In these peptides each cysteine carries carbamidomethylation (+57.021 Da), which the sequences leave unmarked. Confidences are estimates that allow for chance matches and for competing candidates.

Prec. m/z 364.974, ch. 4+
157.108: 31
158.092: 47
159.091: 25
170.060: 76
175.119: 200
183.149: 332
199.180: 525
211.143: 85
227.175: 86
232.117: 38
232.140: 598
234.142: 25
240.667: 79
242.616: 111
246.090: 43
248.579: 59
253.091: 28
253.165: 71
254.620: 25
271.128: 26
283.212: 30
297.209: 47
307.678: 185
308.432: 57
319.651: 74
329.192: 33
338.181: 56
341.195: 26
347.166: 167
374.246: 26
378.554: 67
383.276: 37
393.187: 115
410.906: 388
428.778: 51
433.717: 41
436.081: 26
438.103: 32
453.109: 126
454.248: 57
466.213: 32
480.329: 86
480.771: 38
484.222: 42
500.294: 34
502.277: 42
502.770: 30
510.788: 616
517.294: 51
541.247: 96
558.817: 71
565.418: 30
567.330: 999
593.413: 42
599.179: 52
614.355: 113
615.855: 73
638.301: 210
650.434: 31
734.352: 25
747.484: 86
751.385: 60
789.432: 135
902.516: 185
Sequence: LLPLLRIPGHDGR 99%
Elemental formula: C66H113N21O16
Intensity explained: 72%
Cleavages seen: 11 of 12
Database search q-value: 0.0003
Measured neutral mass: 1455.867 Da
Assignments:
y1	175.119
y2	232.140
y3	347.166
y4	484.222
y4^2	242.616
y5	541.247
y5^2	271.128
y6	638.301
y6^2	319.651
y7	751.385
y8^2	454.248
y9^2	510.788
y10^2	567.330
y10^3	378.554
y11^2	615.855
y11^3	410.906
y11^4	308.432
b2	227.175
y1-H2O	157.108
y1-NH3	158.092
y4-H2O	466.213
y7-NH3	734.352
y9-NH3^2	502.277
y10-NH3^2	558.817
a2	199.180
internal LP-CO	183.149
internal LP	211.143
internal HD	253.091
internal LLR	383.276
internal PLLR	480.329
internal PLLRI	593.413

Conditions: Organism of origin: Nicotiana benthamiana. Enzyme: trypsin. Data were collected with HCD fragmentation on Q Exactive.